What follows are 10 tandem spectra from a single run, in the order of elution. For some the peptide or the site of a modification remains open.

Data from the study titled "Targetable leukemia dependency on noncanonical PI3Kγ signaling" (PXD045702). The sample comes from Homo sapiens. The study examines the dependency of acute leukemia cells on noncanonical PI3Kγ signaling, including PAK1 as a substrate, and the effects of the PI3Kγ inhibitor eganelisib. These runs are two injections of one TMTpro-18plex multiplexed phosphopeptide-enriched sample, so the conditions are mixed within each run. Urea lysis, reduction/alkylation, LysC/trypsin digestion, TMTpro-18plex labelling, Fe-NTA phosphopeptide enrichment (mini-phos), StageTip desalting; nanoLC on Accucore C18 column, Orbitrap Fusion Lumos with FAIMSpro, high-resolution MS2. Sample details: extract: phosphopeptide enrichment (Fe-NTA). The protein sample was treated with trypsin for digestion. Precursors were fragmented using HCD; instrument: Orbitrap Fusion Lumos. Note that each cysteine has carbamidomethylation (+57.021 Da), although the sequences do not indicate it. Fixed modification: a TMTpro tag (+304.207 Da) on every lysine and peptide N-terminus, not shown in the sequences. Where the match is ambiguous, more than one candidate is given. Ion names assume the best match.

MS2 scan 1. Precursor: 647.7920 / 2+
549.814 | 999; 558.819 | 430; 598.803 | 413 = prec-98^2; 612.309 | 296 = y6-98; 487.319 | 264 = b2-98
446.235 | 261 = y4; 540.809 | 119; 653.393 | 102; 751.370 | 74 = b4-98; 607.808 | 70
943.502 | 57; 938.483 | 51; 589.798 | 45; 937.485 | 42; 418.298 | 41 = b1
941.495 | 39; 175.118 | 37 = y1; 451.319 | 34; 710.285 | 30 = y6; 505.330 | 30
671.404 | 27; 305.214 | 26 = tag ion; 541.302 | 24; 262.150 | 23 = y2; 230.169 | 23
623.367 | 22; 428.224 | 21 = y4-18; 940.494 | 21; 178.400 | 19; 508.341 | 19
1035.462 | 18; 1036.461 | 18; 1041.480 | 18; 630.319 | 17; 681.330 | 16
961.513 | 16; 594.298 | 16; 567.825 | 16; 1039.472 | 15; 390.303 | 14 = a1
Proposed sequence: LS(ph)PS(ph)PSSR (confidence 95%)
Calculated mass: 1293.5692 Da; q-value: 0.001

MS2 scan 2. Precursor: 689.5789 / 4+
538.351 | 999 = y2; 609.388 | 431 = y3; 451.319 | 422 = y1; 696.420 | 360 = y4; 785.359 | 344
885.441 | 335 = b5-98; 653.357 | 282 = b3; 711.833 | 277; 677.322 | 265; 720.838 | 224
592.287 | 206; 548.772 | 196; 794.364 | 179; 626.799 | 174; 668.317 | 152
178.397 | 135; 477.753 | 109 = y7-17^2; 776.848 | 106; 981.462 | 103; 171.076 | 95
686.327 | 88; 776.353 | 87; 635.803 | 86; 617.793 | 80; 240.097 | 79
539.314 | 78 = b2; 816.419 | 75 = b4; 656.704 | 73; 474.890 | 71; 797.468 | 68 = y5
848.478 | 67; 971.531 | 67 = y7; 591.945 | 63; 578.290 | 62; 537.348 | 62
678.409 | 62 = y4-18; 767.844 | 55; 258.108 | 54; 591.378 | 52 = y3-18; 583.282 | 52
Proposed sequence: SFNYS(ph)PNSSTSEVSSTSASK (confidence 98%)
Calculated mass: 2754.2882 Da; Protein match: Regulation of nuclear pre-mRNA domain-containing protein 2 (RPRD2, Q5VT52); Location: 589-608; Species: Homo sapiens

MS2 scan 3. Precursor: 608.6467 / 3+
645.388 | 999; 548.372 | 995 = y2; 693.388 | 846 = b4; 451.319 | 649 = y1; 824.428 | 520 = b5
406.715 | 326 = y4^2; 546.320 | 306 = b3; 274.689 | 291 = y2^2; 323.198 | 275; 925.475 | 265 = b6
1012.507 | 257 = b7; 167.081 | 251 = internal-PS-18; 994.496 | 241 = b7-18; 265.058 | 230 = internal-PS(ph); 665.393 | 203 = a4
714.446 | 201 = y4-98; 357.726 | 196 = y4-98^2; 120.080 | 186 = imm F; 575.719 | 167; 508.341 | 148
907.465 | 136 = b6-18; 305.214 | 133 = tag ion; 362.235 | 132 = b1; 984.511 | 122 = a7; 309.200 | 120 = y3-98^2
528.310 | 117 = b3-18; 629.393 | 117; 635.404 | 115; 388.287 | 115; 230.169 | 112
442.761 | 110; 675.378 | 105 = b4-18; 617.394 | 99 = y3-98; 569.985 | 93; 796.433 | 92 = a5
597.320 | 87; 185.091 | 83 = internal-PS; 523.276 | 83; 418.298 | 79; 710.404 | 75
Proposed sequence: GPSFMTSPS(ph)PK (confidence 99%)
Calculated mass: 1822.9186 Da; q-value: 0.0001; Protein match: Claspin (CLSPN, Q9HAW4); Location: 1308-1318; Species: Homo sapiens

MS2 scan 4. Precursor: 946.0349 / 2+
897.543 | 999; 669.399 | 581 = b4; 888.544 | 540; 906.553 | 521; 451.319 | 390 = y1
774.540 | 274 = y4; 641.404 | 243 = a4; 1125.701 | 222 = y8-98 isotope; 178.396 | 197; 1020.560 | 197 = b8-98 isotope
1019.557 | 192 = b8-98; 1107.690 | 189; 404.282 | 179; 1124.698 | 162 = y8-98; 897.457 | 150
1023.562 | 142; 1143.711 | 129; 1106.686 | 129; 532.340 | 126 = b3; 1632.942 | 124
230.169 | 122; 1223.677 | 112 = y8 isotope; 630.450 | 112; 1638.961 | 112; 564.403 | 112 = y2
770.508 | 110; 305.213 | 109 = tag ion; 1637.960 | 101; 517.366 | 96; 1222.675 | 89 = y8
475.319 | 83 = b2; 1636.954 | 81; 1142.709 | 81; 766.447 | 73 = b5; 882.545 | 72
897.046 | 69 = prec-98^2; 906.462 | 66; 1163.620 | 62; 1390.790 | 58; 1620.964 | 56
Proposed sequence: GLGHPPSS(ph)PLLK (confidence 80%); GLGHPPS(ph)SPLLK (confidence 20%)
The fragments leave the site open.
Protein match: Protein Wiz (WIZ, O95785); Location: 976-987; Species: Homo sapiens

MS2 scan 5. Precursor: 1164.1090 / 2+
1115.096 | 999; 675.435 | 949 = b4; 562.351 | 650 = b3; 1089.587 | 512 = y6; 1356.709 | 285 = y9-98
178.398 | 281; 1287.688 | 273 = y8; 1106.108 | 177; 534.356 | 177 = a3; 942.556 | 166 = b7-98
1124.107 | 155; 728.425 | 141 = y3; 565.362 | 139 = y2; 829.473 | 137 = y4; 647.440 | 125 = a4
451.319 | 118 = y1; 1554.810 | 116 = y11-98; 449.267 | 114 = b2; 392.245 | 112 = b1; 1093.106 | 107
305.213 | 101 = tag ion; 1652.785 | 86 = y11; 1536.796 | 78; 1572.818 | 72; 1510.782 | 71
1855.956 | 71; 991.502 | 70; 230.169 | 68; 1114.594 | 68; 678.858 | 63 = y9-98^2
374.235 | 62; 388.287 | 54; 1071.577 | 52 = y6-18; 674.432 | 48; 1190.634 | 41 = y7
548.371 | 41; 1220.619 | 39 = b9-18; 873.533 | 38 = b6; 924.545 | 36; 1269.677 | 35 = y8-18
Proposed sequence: SGIIPTS(ph)PTPYTYNK (confidence 99%)
Calculated mass: 2326.2107 Da; Protein match: MAP kinase-activated protein kinase 5 (MAPKAPK5, Q8IW41); Location: 206-220; Species: Homo sapiens

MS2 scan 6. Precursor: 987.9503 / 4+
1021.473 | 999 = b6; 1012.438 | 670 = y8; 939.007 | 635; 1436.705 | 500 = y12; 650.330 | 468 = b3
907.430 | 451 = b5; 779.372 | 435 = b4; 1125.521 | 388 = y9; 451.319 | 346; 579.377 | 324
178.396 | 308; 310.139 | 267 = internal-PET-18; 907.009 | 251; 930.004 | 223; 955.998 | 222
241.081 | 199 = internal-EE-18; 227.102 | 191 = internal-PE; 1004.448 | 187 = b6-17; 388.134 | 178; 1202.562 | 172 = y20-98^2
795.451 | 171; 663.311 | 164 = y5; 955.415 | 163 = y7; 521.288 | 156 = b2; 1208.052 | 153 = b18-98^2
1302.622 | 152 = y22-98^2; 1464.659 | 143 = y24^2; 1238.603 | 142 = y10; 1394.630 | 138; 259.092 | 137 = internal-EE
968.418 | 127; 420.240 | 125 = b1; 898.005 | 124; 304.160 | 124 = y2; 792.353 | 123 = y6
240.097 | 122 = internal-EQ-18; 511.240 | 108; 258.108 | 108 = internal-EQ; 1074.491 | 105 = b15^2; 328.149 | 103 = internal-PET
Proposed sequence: DTEEQNPETVNWEDRPST(ph)PTILGYEVMEER (confidence 70%); DTEEQNPETVNWEDRPS(ph)TPTILGYEVMEER (confidence 30%)
The fragments leave the site open.
Protein match: Sorting nexin-16 (SNX16, P57768); Location: 92-121; Species: Homo sapiens

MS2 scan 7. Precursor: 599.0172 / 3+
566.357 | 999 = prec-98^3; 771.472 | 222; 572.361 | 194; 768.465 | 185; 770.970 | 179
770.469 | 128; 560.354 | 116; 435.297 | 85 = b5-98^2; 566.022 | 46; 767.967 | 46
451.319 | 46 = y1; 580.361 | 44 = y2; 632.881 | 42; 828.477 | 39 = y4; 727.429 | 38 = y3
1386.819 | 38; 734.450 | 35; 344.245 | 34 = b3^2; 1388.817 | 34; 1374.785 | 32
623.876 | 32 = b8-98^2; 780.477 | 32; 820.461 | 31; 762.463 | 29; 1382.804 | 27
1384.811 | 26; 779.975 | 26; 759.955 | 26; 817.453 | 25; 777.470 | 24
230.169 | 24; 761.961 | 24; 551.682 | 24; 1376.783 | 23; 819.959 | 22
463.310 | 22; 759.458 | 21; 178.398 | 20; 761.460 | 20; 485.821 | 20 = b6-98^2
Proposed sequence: ILRLS(ph)TFEK (confidence 99%)
Calculated mass: 1794.0302 Da; Protein match: Serine/threonine-protein kinase 10 (STK10, O94804); Location: 9-17; Species: Homo sapiens

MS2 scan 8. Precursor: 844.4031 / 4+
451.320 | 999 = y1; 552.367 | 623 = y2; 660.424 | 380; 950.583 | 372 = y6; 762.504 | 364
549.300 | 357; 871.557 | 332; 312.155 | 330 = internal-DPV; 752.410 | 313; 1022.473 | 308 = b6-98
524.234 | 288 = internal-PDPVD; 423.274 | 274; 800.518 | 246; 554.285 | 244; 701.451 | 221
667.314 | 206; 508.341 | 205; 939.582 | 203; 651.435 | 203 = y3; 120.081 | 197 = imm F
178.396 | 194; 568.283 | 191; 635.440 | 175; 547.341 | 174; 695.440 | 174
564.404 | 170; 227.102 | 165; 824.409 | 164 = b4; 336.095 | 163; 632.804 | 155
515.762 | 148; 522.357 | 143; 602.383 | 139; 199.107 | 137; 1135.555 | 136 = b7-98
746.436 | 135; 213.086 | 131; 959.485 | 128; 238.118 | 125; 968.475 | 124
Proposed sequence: QFDEES(ph)LESFSSMPDPVDPTTVTK (confidence 85%)
Calculated mass: 3373.5810 Da; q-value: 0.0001; Protein match: Pericentriolar material 1 protein (PCM1, Q15154); Location: 1252-1275; Species: Homo sapiens

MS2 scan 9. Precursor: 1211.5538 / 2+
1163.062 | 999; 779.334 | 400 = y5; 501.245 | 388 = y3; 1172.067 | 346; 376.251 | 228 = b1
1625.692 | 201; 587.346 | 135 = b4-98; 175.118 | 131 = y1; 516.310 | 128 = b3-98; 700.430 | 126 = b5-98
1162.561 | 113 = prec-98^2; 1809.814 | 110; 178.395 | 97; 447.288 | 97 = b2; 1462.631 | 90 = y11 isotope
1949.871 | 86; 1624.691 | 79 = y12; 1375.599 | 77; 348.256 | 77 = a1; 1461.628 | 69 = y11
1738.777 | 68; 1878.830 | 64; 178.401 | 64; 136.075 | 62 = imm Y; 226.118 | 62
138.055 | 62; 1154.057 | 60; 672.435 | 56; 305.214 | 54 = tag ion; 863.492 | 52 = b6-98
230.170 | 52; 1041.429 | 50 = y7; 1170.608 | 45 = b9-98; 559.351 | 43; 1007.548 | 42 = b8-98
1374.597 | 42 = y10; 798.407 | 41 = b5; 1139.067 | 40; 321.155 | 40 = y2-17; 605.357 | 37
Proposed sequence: AAS(ph)AIYSGYIFDYDYYR (confidence 99%)
Calculated mass: 2421.0891 Da; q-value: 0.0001; Protein match: RNA-binding protein Raly (RALY, Q9UKM9); Location: 104-120; Species: Homo sapiens

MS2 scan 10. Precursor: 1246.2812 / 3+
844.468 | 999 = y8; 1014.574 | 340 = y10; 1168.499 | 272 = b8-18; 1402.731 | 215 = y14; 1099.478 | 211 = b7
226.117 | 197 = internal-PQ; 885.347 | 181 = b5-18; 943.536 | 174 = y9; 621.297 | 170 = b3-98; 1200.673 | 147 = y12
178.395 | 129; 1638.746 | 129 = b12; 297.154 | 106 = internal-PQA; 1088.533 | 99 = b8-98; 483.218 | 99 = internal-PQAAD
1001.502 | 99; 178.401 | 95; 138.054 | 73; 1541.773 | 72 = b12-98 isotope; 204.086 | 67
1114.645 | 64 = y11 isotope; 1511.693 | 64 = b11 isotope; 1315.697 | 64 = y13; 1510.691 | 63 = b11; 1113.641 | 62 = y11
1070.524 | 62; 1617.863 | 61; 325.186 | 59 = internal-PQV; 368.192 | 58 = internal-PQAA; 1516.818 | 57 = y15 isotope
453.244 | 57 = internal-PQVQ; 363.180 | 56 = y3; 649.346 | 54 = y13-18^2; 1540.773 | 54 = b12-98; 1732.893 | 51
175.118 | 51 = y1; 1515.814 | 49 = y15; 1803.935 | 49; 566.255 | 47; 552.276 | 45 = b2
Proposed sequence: SCS(ph)PSPVSPQVQPQAADTISDSVAVPASLLGMR (confidence 95%)
Calculated mass: 3735.8174 Da; Protein match: Anillin (ANLN, Q9NQW6); Location: 95-127; Species: Homo sapiens